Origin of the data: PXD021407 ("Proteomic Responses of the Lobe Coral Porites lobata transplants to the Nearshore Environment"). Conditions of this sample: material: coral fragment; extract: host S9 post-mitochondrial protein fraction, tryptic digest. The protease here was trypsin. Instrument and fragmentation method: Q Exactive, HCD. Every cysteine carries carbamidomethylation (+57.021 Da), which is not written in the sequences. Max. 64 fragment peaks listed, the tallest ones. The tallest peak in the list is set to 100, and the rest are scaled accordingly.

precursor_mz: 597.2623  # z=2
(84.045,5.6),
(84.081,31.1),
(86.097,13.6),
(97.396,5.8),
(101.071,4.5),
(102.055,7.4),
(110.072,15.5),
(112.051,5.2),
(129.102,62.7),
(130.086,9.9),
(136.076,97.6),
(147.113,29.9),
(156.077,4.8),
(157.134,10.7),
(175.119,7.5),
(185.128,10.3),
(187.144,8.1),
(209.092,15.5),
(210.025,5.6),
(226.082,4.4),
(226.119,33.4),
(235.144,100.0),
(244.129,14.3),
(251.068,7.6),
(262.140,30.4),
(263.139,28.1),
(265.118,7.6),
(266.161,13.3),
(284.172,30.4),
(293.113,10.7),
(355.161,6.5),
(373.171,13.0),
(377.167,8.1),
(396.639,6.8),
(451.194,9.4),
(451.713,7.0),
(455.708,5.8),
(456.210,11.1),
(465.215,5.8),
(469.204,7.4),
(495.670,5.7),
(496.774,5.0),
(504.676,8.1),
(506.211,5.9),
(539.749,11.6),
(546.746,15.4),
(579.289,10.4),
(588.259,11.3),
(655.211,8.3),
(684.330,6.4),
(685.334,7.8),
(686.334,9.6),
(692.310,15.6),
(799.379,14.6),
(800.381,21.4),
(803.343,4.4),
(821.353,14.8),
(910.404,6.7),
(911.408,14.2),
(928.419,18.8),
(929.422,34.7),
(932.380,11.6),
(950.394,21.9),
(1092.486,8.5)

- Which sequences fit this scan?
  DKEESVEN(+0.98)DK, very high, 99%

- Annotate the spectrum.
  84.05 [imm E-H2O]; 84.08 [imm K-NH3]; 102.06 [imm E]; 129.10 [y1-H2O]; 130.09 [y1-NH3]; 147.11 [y1]; 226.12 [b2-H2O]; 244.13 [b2]; 262.14 [y2]; 355.16 [b3-H2O]; 373.17 [b3]; 377.17 [y3]; 506.21 [y4]; 539.75 [y9²⁺]; 588.26 [p-H2O²⁺]; 692.31 [y6]; 803.34 [y7-H2O]; 821.35 [y7]; 932.38 [b8]; 950.39 [y8]

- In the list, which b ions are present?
  b2, b3 and b8.

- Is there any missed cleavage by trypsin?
  Yes, 1: after K2.

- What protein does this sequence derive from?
  Uncharacterized protein (PLOB_00023445, A0ABN8NPU8), residues 568 to 577.